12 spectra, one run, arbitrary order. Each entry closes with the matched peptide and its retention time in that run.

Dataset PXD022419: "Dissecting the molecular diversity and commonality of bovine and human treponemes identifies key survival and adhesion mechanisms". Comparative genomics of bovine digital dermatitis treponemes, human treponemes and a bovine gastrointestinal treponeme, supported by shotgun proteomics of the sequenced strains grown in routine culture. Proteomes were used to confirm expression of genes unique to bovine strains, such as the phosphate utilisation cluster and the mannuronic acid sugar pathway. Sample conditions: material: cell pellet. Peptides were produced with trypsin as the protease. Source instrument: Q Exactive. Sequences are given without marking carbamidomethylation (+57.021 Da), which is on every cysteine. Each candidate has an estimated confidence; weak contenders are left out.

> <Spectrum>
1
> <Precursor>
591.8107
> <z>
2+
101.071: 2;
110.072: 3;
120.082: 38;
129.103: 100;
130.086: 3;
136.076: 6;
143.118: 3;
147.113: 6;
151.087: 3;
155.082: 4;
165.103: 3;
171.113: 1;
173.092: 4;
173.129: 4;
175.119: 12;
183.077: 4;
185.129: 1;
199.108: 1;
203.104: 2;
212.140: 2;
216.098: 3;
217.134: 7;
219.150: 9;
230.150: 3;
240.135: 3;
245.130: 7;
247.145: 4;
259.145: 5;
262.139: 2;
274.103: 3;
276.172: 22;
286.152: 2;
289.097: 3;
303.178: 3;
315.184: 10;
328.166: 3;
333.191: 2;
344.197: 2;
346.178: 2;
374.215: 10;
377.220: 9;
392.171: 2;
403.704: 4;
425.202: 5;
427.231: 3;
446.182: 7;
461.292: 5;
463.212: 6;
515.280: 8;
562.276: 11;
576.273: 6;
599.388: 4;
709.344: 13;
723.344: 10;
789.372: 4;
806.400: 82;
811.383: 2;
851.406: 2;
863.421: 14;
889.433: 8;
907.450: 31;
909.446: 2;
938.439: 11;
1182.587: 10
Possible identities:
  FKTPFVCGAR (prob. 99%)
Annotation: 175.119 y1+; 303.178 y3+; 463.212 y4+; 562.276 y5+; 709.344 y6+; 806.400 y7+; 403.704 y7++; 907.450 y8+; 276.172 b2+; 377.220 b3+; 286.152 y3-NH3+; 446.182 y4-NH3+; 789.372 y7-NH3+; 889.433 y8-H2O+; 259.145 b2-NH3+; 863.421 b7-NH3+; 171.113 internal TP-CO; 199.108 internal TP; 212.140 internal KT-H2O; 217.134 internal PF-CO; 230.150 internal KT; 245.130 internal PF; 289.097 internal CGA; 328.166 internal TPF-H2O; 344.197 internal PFV; 346.178 internal TPF; 120.082 F immonium
Probably mixed in: VFSQFSDGAAR/2 at m/z 592.79, with 247.145 b2+; 374.215 y4+; 576.273 y6+; 723.344 y7+; 851.406 y8+; 938.439 y9+
Elution time: 37.0 minutes

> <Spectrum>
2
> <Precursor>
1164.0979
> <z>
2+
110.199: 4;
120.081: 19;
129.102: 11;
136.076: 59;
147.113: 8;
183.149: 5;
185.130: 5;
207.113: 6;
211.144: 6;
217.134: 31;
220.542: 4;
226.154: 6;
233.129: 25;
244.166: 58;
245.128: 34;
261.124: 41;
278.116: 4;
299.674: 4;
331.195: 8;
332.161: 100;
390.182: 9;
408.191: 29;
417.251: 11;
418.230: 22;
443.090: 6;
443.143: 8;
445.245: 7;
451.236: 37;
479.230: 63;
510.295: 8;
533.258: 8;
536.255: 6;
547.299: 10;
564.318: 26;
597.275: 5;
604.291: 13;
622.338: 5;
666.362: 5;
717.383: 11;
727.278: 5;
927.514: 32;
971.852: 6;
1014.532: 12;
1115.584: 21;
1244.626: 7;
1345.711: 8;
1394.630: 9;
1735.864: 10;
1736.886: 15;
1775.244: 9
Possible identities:
  FPYAIGYGLTETSPLIADSSPK (prob. 99%)
Annotation: 147.113 y1+; 244.166 y2+; 331.195 y3+; 418.230 y4+; 533.258 y5+; 604.291 y6+; 717.383 y7+; 927.514 y9+; 1014.532 y10+; 1115.584 y11+; 1244.626 y12+; 1345.711 y13+; 1735.864 y17+; 245.128 b2+; 408.191 b3+; 479.230 b4+; 129.102 y1-H2O+; 226.154 y2-H2O+; 390.182 b3-H2O+; 217.134 a2+; 451.236 a4+; 183.149 internal PL-CO; 185.130 internal AI; 211.144 internal PL; 233.129 internal PY-CO; 261.124 internal PY; 332.161 internal PYA; 445.245 internal PYAI; 510.295 internal PLIAD; 120.081 F immonium; 136.076 Y immonium
Elution time: 70.0 minutes

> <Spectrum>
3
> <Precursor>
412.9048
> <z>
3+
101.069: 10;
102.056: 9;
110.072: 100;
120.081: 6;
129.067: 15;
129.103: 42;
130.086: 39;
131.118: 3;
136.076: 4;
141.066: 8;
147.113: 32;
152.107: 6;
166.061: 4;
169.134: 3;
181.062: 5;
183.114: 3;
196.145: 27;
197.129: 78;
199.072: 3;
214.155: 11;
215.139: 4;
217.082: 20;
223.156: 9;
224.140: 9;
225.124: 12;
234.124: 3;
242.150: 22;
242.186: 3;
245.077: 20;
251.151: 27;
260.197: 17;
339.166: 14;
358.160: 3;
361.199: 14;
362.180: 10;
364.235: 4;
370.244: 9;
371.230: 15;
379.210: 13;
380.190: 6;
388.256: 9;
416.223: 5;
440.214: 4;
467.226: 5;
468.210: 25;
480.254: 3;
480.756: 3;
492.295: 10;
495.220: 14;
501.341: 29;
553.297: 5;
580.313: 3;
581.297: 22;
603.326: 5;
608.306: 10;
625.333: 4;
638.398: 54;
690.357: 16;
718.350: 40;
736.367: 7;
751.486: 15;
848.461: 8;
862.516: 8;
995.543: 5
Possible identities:
  QLDELHLQIK (prob. 99%)
Annotation: 147.113 y1+; 260.197 y2+; 388.256 y3+; 501.341 y4+; 638.398 y5+; 751.486 y6+; 242.150 b2+; 736.367 b6+; 129.103 y1-H2O+; 130.086 y1-NH3+; 242.186 y2-H2O+; 370.244 y3-H2O+; 371.230 y3-NH3+; 862.516 y7-H2O+; 224.140 b2-H2O+; 225.124 b2-NH3+; 339.166 b3-H2O+; 468.210 b4-H2O+; 581.297 b5-H2O+; 718.350 b6-H2O+; 416.223 b7-H2O++; 480.254 b8-H2O++; 101.069 a1+; 214.155 a2+; 217.082 internal DE-CO; 223.156 internal LH-CO; 245.077 internal DE; 251.151 internal LH; 358.160 internal LDE; 364.235 internal LHL; 379.210 internal HLQ; 492.295 internal LHLQ; 495.220 internal DELH; 102.056 E immonium; 110.072 H immonium
Elution time: 43.8 minutes

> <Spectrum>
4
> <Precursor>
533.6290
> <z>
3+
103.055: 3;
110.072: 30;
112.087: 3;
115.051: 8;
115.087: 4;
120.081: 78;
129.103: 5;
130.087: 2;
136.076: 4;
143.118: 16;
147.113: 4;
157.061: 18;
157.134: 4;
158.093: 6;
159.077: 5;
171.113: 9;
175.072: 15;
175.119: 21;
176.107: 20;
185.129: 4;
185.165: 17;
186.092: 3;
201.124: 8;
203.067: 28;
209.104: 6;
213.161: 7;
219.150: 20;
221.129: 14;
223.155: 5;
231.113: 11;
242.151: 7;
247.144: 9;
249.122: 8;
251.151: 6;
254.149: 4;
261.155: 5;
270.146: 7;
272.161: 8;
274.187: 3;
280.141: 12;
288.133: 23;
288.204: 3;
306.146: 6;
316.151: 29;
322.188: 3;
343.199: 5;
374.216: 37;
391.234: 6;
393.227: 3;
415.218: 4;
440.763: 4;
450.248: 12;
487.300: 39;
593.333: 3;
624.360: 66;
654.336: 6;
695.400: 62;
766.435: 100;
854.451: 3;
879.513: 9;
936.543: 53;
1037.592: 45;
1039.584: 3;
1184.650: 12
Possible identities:
  SDIVFTGIAAHLGAAR (prob. 99%)
Annotation: 175.119 y1+; 374.216 y4+; 487.300 y5+; 624.360 y6+; 695.400 y7+; 766.435 y8+; 879.513 y9+; 936.543 y10+; 1037.592 y11+; 1184.650 y12+; 203.067 b2+; 316.151 b3+; 415.218 b4+; 158.093 y1-NH3+; 175.072 a2+; 143.118 internal GI-CO; 157.134 internal IA-CO; 159.077 internal TG; 171.113 internal GI; 185.129 internal IA; 185.165 internal IV-CO; 209.104 internal AH; 213.161 internal IV; 219.150 internal VF-CO; 221.129 internal FT-CO; 223.155 internal HL-CO; 231.113 internal FT-H2O; 242.151 internal GIA; 247.144 internal VF; 249.122 internal FT; 251.151 internal HL; 254.149 internal TGI-H2O; 272.161 internal TGI; 280.141 internal AAH; 288.133 internal FTG-H2O; 306.146 internal FTG; 322.188 internal AHL; 343.199 internal TGIA; 393.227 internal IAAH; 110.072 H immonium; 112.087 R-NH3 immonium; 120.081 F immonium
Elution time: 55.9 minutes

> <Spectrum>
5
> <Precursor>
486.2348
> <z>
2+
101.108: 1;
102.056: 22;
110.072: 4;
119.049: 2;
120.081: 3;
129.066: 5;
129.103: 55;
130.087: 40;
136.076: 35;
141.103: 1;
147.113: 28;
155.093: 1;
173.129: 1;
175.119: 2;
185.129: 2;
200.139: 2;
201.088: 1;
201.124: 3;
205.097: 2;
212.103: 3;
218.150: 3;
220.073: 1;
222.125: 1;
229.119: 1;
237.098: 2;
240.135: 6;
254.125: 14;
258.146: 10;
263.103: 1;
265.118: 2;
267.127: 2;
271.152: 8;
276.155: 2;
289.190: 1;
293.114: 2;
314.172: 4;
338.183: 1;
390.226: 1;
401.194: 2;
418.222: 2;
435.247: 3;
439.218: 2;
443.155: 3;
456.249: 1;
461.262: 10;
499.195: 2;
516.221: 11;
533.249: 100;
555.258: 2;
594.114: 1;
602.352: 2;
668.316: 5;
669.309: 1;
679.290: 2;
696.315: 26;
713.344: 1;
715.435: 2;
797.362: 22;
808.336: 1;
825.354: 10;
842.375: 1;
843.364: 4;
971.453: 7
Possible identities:
  NRFDYEK (prob. 99%)
Annotation: 147.113 y1+; 276.155 y2+; 439.218 y3+; 271.152 b2+; 418.222 b3+; 533.249 b4+; 267.127 b4++; 696.315 b5+; 825.354 b6+; 129.103 y1-H2O+; 130.087 y1-NH3+; 258.146 y2-H2O+; 254.125 b2-NH3+; 401.194 b3-NH3+; 516.221 b4-NH3+; 679.290 b5-NH3+; 808.336 b6-NH3+; 390.226 a3+; 668.316 a5+; 797.362 a6+; 971.453 precursor+; 263.103 internal FD; 265.118 internal YE-CO; 293.114 internal YE; 101.108 K immonium; 102.056 E immonium; 120.081 F immonium; 136.076 Y immonium
Elution time: 21.1 minutes

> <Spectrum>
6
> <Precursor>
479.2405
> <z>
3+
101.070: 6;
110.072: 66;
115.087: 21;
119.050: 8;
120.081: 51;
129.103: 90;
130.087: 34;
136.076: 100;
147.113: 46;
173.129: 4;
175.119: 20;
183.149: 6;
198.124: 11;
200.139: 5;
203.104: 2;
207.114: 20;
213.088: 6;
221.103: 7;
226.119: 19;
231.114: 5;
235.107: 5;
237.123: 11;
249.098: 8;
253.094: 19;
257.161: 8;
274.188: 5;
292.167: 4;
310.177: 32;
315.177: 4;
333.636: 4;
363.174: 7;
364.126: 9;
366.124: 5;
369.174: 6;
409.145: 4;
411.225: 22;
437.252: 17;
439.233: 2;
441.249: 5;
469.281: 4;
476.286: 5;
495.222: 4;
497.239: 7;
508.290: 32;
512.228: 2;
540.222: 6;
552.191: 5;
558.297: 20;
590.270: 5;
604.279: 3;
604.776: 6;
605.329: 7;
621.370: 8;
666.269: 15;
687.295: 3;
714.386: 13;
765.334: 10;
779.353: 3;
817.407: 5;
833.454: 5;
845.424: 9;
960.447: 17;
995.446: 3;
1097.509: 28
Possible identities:
  LPQHDMGVFTYK (prob. 99%)
Annotation: 147.113 y1+; 310.177 y2+; 411.225 y3+; 558.297 y4+; 714.386 y6+; 845.424 y7+; 960.447 y8+; 1097.509 y9+; 779.353 b7+; 129.103 y1-H2O+; 130.087 y1-NH3+; 292.167 y2-H2O+; 604.279 y10-H2O++; 604.776 y10-NH3++; 183.149 a2+; 198.124 internal PQ-CO; 226.119 internal PQ; 253.094 internal HD; 666.269 internal PQHDMG; 101.070 Q immonium; 110.072 H immonium; 120.081 F immonium; 136.076 Y immonium
Elution time: 42.3 minutes

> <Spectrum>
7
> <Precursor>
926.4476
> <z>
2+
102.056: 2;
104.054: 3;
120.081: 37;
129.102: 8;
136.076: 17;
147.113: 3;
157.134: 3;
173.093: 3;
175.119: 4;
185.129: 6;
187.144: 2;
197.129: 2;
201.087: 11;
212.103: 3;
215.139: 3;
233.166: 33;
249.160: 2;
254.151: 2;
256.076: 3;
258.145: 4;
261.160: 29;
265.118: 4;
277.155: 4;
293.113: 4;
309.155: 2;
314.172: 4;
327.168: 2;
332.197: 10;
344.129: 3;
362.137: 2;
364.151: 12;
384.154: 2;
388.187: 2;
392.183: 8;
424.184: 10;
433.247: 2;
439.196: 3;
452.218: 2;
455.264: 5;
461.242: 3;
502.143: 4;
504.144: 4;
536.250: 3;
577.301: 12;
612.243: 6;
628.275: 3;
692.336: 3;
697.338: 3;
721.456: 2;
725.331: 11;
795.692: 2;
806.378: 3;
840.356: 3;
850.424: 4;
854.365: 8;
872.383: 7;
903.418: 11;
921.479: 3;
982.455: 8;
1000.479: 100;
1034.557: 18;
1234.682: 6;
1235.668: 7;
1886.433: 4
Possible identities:
  FLAEYLDPPNDGMIEK (prob. 99%)
Annotation: 147.113 y1+; 577.301 y5+; 692.336 y6+; 806.378 y7+; 903.418 y8+; 452.218 y8++; 1000.479 y9+; 261.160 b2+; 332.197 b3+; 461.242 b4+; 129.102 y1-H2O+; 258.145 y2-H2O+; 982.455 y9-H2O+; 233.166 a2+; 433.247 a4+; 157.134 internal LA-CO; 173.093 internal AE-CO; 185.129 internal LA; 201.087 internal AE; 212.103 internal PN; 249.160 internal YL-CO; 265.118 internal EY-CO; 277.155 internal YL; 293.113 internal EY; 309.155 internal PPN; 314.172 internal LAE; 364.151 internal AEY; 384.154 internal PNDG; 392.183 internal YLD; 424.184 internal DPPN; 612.243 internal PPNDGM; 628.275 internal PNDGMI; 102.056 E immonium; 104.054 M immonium; 120.081 F immonium; 136.076 Y immonium
Elution time: 61.8 minutes

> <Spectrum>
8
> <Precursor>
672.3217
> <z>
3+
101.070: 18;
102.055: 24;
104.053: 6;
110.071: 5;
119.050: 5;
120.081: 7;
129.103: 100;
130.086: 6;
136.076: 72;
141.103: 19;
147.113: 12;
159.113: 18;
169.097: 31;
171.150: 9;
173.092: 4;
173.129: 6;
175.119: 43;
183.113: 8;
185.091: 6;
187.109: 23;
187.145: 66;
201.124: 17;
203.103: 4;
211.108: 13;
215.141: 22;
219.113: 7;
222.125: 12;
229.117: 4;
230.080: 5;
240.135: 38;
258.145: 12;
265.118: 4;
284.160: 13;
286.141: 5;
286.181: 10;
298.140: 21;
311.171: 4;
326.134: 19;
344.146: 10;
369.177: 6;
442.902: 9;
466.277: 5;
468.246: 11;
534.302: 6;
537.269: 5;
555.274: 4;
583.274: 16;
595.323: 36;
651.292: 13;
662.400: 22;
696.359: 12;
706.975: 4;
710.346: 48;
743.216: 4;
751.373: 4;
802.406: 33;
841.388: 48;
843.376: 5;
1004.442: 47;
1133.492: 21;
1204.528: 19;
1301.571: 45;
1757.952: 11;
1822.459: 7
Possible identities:
  EKEVDIPAEYMDEYKR (prob. 99%)
Annotation: 175.119 y1+; 466.277 y3+; 595.323 y4+; 710.346 y5+; 841.388 y6+; 1004.442 y7+; 1133.492 y8+; 1204.528 y9+; 1301.571 y10+; 651.292 y10++; 258.145 b2+; 240.135 b2-H2O+; 369.177 b3-H2O+; 185.091 b3-H2O++; 468.246 b4-H2O+; 583.274 b5-H2O+; 696.359 b6-H2O+; 102.055 a1+; 141.103 internal PA-CO; 169.097 internal PA; 201.124 internal EV-CO; 211.108 internal EV-H2O; 229.117 internal EV; 298.140 internal PAE; 326.134 internal EVD-H2O; 344.146 internal EVD; 104.053 M immonium; 136.076 Y immonium
Elution time: 43.9 minutes

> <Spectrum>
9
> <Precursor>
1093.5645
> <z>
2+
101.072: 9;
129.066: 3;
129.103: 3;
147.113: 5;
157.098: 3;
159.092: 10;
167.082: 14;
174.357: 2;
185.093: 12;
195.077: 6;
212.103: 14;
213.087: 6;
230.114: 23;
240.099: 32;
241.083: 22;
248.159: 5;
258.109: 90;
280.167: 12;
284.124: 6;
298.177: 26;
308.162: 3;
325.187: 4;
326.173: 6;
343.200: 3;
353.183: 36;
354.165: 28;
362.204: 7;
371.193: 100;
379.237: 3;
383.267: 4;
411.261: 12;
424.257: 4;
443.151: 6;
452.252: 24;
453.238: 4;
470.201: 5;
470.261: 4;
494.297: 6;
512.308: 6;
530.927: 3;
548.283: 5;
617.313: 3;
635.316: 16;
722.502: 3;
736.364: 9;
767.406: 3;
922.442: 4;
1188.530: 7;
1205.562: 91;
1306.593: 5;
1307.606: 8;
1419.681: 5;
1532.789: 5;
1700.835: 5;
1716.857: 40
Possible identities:
  QEIVPSLLTPGEWTSWNTK (prob. 99%)
Annotation: 147.113 y1+; 248.159 y2+; 362.204 y3+; 548.283 y4+; 635.316 y5+; 736.364 y6+; 922.442 y7+; 1205.562 y10+; 1306.593 y11+; 1419.681 y12+; 1532.789 y13+; 1716.857 y15+; 258.109 b2+; 371.193 b3+; 470.261 b4+; 129.103 y1-H2O+; 617.313 y5-H2O+; 1188.530 y10-NH3+; 240.099 b2-H2O+; 241.083 b2-NH3+; 353.183 b3-H2O+; 354.165 b3-NH3+; 452.252 b4-H2O+; 453.238 b4-NH3+; 101.072 a1+; 230.114 a2+; 343.200 a3+; 157.098 internal PS-CO; 167.082 internal PS-H2O; 185.093 internal PS; 280.167 internal PSL-H2O; 284.124 internal PGE; 298.177 internal PSL; 411.261 internal PSLL; 470.201 internal PGEW; 512.308 internal PSLLT; 159.092 W immonium; 1307.606 y11+ iso1
Elution time: 73.8 minutes

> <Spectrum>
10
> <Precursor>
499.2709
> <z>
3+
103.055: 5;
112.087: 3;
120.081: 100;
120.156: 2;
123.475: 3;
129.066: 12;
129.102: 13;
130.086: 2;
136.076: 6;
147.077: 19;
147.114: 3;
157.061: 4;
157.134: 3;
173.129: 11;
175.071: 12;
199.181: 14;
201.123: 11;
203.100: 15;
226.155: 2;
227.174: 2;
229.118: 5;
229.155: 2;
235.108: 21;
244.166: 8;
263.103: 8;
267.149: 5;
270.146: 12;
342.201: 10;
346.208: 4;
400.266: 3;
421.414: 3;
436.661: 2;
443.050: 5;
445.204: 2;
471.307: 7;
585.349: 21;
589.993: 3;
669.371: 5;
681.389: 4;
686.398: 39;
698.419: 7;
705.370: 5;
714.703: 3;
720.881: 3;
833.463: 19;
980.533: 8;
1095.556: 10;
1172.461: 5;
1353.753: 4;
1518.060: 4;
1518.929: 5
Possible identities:
  SSLLDFFTNARPK (prob. 99%)
Annotation: 147.114 y1+; 244.166 y2+; 400.266 y3+; 471.307 y4+; 585.349 y5+; 686.398 y6+; 833.463 y7+; 980.533 y8+; 1095.556 y9+; 175.071 b2+; 129.102 y1-H2O+; 130.086 y1-NH3+; 226.155 y2-H2O+; 669.371 y6-NH3+; 157.061 b2-H2O+; 270.146 b3-H2O+; 147.077 a2+; 173.129 internal SL-CO; 199.181 internal LL-CO; 201.123 internal SL; 227.174 internal LL; 229.118 internal LD; 235.108 internal DF-CO; 263.103 internal DF; 342.201 internal LLD; 112.087 R-NH3 immonium; 120.081 F immonium
Elution time: 65.4 minutes

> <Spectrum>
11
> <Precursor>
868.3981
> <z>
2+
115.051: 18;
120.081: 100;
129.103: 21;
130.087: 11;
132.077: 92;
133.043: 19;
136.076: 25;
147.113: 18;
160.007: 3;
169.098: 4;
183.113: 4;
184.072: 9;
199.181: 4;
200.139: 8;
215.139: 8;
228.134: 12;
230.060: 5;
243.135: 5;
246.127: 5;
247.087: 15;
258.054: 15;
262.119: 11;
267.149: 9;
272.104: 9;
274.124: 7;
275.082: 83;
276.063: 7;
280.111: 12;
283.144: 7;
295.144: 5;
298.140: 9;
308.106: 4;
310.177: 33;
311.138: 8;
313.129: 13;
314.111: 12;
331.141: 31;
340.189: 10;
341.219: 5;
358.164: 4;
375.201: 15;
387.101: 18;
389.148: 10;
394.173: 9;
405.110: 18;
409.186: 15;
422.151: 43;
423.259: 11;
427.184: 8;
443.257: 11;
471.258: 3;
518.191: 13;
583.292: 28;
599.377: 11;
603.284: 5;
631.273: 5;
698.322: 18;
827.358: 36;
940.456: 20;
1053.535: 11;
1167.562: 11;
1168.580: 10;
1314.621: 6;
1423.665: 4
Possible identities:
  NCFFNLIEDCLYK (prob. 99%)
Annotation: 147.113 y1+; 310.177 y2+; 423.259 y3+; 583.292 y4+; 698.322 y5+; 827.358 y6+; 940.456 y7+; 1053.535 y8+; 1167.562 y9+; 1314.621 y10+; 275.082 b2+; 422.151 b3+; 129.103 y1-H2O+; 130.087 y1-NH3+; 258.054 b2-NH3+; 247.087 a2+; 200.139 internal NL-CO; 215.139 internal IE-CO; 228.134 internal NL; 243.135 internal IE; 246.127 internal CL-CO; 262.119 internal FN; 267.149 internal FF-CO; 274.124 internal CL; 276.063 internal DC; 280.111 internal CF-CO; 295.144 internal FF; 308.106 internal CF; 341.219 internal NLI; 358.164 internal IED; 375.201 internal FNL; 389.148 internal DCL; 405.110 internal EDC; 409.186 internal FFN; 518.191 internal IEDC; 120.081 F immonium; 133.043 C(cam) immonium; 136.076 Y immonium
Elution time: 75.6 minutes

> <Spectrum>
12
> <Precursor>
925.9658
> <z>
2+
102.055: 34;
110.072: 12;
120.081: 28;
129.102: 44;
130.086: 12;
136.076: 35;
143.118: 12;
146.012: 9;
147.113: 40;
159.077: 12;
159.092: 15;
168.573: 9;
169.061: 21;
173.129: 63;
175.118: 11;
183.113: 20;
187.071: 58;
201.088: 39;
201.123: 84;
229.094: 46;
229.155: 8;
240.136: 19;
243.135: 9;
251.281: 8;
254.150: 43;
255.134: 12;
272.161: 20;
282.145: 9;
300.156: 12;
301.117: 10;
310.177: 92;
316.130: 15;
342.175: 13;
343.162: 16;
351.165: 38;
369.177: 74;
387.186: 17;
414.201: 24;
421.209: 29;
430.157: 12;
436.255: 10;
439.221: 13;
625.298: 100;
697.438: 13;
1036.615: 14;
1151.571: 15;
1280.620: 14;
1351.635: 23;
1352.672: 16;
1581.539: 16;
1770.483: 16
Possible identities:
  EGISLAEANDLIWEYK (prob. 99%)
Annotation: 147.113 y1+; 310.177 y2+; 439.221 y3+; 625.298 y4+; 1151.571 y9+; 1280.620 y10+; 1351.635 y11+; 187.071 b2+; 300.156 b3+; 387.186 b4+; 129.102 y1-H2O+; 130.086 y1-NH3+; 421.209 y3-H2O+; 169.061 b2-H2O+; 282.145 b3-H2O+; 369.177 b4-H2O+; 102.055 a1+; 159.077 a2+; 272.161 a3+; 173.129 internal IS-CO; 183.113 internal IS-H2O; 201.088 internal AE; 201.123 internal IS; 301.117 internal AND; 316.130 internal WE; 343.162 internal NDL; 414.201 internal ANDL; 430.157 internal EAND; 136.076 Y immonium; 159.092 W immonium
Elution time: 72.3 minutes